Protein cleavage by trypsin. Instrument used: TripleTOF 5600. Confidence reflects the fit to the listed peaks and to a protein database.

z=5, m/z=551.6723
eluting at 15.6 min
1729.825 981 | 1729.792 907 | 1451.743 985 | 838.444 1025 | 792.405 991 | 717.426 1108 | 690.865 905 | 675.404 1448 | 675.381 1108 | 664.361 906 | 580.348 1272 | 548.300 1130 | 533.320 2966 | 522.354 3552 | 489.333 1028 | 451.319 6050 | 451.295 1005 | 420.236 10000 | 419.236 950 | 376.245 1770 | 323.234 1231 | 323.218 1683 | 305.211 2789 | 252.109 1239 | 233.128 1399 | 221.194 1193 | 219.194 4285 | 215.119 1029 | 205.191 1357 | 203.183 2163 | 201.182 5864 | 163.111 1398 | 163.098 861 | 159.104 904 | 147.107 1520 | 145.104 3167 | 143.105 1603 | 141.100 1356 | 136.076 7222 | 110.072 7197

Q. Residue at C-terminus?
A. Residue: lysine (K).

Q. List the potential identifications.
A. (+304.21)-DIMQTVHHNAYDQDPYAK(+304.21)
Certainty: 99%
Other candidates: none close

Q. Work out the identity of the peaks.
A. immonium H (110.07), immonium Y (136.08), internal HN (252.11), intact tag (305.21), b1 (420.24), y1 (451.32), y2 (522.35), b2 (533.32), b3 (664.36), b9++ (690.87), b4 (792.41), b10 (1451.74), b12 (1729.83)

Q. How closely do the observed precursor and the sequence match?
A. Theory gives m/z 551.6811; the error is then -16.0 ppm.